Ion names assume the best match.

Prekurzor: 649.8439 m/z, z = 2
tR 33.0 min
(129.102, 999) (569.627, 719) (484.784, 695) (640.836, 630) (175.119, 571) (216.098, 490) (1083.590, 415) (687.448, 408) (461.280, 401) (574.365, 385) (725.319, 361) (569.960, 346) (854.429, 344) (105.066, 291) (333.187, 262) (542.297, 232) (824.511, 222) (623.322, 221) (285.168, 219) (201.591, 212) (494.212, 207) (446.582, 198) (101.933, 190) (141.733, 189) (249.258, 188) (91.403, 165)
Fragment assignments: y1 at 175.119; y3 at 333.187; y4 at 461.280; y5 at 574.365; y6 at 687.448; y7 at 824.511; y9++ at 484.784; y10 at 1083.590; y10++ at 542.297; b2 at 216.098; b7 at 725.319; p-H2O++ at 640.836
Candidate peptides: {"SQDGSHLLKSAR": "99%"}
Modifications: none
Molecular formula: C53H91N19O19
Calculated monoisotopic mass: 1297.6739 Da
Error: -0.5 ppm
Cleavages seen: 8 of 11
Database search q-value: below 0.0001
Source protein: Branched-chain alpha-ketoacid dehydrogenase kinase (BCKDK, O14874)
Location: 81-92
Protein's organism: Homo sapiens
Residues the ladder does not order: S1-Q2, G4-S5, S10-A11

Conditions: Species in the dataset: Homo sapiens and Mus musculus. The protease here was trypsin. Recorded on Q Exactive.